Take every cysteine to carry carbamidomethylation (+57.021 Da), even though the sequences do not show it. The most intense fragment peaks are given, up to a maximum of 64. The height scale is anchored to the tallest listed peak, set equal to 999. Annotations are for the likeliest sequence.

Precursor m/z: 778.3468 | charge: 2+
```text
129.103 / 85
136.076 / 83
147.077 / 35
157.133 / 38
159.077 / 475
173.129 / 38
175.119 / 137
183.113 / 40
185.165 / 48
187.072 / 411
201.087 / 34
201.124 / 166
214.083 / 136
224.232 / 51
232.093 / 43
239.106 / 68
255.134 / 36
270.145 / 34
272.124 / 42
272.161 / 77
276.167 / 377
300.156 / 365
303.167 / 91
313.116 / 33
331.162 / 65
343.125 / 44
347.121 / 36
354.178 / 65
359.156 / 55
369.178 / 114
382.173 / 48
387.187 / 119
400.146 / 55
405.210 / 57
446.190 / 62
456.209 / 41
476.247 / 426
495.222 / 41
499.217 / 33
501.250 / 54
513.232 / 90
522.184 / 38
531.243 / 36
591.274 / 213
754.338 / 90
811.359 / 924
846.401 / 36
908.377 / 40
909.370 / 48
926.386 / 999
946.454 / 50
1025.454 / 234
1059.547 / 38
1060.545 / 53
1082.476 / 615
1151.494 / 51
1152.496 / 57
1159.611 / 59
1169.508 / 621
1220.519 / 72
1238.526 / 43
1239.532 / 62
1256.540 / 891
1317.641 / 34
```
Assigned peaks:
immonium Y: 136.076
a2: 159.077
internal IS-CO: 173.129
y1: 175.119
internal IS-H2O: 183.113
b2: 187.072
internal AE: 201.087
internal IS: 201.124
internal SSG-H2O: 214.083
internal SSG: 232.093
internal GVD: 272.124
a3: 272.161
y2: 276.167
b3: 300.156
internal SSGV: 331.162
internal SGVD: 359.156
b4-H2O: 369.178
b4: 387.187
y3: 405.210
b5-H2O: 456.209
y4: 476.247
y9++: 513.232
b6: 531.243
y5: 591.274
y6: 754.338
y7: 811.359
y8-H2O: 908.377
y8: 926.386
y9: 1025.454
y10: 1082.476
b12: 1151.494
b12 13C: 1152.496
y11: 1169.508
y12-H2O: 1238.526
y12-H2O 13C: 1239.532
y12: 1256.540
Putative peptide: DAISSGVDGYDAETR - 0.99
Modifications: none; Calculated monoisotopic mass: 1554.6798 Da; Mass error: -0.5 ppm; Share of listed intensity explained: 86%; Cleavages seen: 13 of 14; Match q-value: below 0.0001; Neutral mass: 1554.679 Da; Order not shown by the fragments: D1-A2

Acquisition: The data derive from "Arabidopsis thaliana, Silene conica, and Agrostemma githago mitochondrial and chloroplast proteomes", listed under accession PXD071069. Recorded for this sample: organism: Arabidopsis thaliana; strain: Col-0; material: purified chloroplasts from rosette leaves; time: about 9 weeks after sowing; medium: potting mix, short day (10 h light); extract: PreOmics iST lysis, S-trap tryptic digest. Digestion protease: trypsin. These are HCD spectra acquired on Q Exactive HF.